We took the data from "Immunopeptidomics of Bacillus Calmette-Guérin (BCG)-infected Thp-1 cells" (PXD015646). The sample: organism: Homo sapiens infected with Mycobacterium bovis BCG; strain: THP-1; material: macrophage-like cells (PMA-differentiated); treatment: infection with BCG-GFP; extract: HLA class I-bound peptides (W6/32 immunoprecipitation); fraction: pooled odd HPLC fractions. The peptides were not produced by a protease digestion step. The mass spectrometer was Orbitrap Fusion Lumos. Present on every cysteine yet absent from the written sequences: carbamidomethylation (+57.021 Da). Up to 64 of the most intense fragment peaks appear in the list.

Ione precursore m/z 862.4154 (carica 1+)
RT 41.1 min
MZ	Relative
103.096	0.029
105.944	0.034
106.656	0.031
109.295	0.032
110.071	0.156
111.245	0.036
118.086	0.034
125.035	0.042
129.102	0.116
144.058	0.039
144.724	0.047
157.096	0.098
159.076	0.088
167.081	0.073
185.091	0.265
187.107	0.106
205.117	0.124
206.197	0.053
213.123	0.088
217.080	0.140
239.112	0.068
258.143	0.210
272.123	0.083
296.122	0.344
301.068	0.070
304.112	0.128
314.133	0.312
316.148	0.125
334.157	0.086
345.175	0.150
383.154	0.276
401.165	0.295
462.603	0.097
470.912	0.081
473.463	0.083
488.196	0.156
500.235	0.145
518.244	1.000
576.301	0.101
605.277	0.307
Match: SAVSPSESV (99%)
Modified residues: none
Elemental formula: C35H59N9O16
Monoisotopic mass: 861.4080 Da
Precursor mass error: +0.2 ppm
Bonds covered: 6 of 8
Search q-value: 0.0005
Source protein: Tubulin monoglutamylase TTLL4 (TTLL4, Q14679)
Residues: 541-549
Observed mass: 861.408 Da
Annotated peaks:
118.086 y1
205.117 y2
334.157 y3
518.244 y5
605.277 y6
159.076 b2
258.143 b3
345.175 b4
187.107 y2-H2O
316.148 y3-H2O
500.235 y5-H2O
272.123 internal SPS
296.122 internal PSE-H2O
304.112 internal SES
314.133 internal PSE
401.165 internal SPSE